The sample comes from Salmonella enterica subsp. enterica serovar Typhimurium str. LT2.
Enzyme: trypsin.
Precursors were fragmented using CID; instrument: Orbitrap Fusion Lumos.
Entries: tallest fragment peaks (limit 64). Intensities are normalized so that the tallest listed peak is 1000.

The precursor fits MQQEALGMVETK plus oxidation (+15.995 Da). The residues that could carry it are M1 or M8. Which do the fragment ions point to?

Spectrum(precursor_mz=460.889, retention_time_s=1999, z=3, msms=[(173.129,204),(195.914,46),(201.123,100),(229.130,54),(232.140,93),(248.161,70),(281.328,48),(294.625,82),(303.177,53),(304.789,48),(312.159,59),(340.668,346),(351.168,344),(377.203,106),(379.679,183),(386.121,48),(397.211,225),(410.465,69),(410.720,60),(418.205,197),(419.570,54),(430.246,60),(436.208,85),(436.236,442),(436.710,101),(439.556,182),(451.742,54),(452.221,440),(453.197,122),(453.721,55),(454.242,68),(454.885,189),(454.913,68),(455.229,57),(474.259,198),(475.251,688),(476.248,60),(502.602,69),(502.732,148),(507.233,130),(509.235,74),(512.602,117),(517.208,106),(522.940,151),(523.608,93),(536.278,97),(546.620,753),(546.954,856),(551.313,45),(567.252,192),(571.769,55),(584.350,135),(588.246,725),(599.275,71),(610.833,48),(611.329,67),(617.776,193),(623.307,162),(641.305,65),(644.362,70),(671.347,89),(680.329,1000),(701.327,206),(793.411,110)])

Placement on M8 fits y6++ at 340.668, b5+ at 588.246 and y6+ at 680.329; placement on M1 does not. The residue carrying it is M8: MQQEALGM[+15.9949]VETK.

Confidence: 99%
Fragment ions: {"y6+": 680.329, "b5+": 588.246, "y6++": 340.668, "y7++": 397.211, "b6+": 701.327, "p-H2O+++": 454.885, "p-CH4SO+++": 439.556, "y5+": 623.307, "y7+": 793.411, "b4+": 517.208, "y3+": 377.203, "y2+": 248.161, "y5++": 312.159}